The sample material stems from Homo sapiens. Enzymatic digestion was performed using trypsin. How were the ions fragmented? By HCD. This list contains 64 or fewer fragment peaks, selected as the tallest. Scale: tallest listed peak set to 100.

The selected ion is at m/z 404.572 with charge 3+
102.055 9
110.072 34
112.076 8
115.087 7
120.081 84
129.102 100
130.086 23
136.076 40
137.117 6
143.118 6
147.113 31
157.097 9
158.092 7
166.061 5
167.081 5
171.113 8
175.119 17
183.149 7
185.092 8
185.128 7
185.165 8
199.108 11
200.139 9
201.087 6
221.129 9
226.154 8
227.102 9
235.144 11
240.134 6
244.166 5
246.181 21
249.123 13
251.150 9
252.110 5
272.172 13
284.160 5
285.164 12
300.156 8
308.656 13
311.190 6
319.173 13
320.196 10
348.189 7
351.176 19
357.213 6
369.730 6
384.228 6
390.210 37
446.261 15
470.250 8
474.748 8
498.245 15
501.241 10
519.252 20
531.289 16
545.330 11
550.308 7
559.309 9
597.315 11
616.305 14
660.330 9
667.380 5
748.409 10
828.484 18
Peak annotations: 129.102 y1-H2O; 147.113 y1; 130.086 y1-NH3; 246.181 y2; 828.484 y8; 446.261 y4; 545.330 y5; 157.097 a2; 102.055 immonium E; 185.092 b2; 384.228 b4; 357.213 y3-H2O; 667.380 b7; 167.081 b2-H2O
Best match: PSAKPSVVAEVK
How sure: 0.99
Modified residues: none; Elemental formula: C54H94N14O17; Calculated monoisotopic mass: 1210.6921 Da; Matched intensity: 30%; Bonds covered: 6 of 11; Taxon: Homo sapiens